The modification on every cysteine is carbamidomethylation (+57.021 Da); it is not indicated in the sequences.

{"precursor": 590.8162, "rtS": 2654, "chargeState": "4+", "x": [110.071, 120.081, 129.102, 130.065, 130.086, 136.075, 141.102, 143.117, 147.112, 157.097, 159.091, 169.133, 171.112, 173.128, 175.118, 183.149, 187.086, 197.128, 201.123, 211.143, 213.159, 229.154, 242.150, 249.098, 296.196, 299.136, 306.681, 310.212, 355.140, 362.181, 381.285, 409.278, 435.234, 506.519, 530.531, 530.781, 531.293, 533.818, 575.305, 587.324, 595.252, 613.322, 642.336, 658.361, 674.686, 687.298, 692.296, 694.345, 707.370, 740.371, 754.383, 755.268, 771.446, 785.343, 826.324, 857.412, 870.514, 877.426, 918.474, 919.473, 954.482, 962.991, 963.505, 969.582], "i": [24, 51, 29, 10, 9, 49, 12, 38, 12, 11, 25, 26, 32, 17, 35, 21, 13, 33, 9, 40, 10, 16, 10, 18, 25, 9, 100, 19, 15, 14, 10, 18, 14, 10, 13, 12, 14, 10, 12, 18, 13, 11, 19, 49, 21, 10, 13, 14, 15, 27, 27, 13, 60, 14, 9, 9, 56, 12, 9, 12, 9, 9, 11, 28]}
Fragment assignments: y1 +R 175.12, y5^2+ 306.68, y15^3+ 575.31, y17^2+ +GG 919.47, y17^3+ 613.32, y18^2+ +S 962.99, y18^3+ 642.34, y19^3+ +P 674.69, y20^4+ +P 530.53, y22^3+ +AA 754.38, b2 +VA 171.11, b3 +A 242.15, b19^2+ 918.47, y8-17 963.51, y18-17^2+ 954.48, a2 143.12, internal PSGG 299.14, immonium F 120.08, y20^4+ isotope 530.78
Best match: VAAPPSGGPGFLSIERPDSRPPR
Confidence: favoured

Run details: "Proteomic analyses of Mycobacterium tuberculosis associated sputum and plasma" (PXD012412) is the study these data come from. The study's record names Mycobacterium tuberculosis and Homo sapiens. Sample details: extract: FASP tryptic digest. The sample was digested using trypsin. For these measurements the instrument was Q Exactive and fragmentation was done by HCD.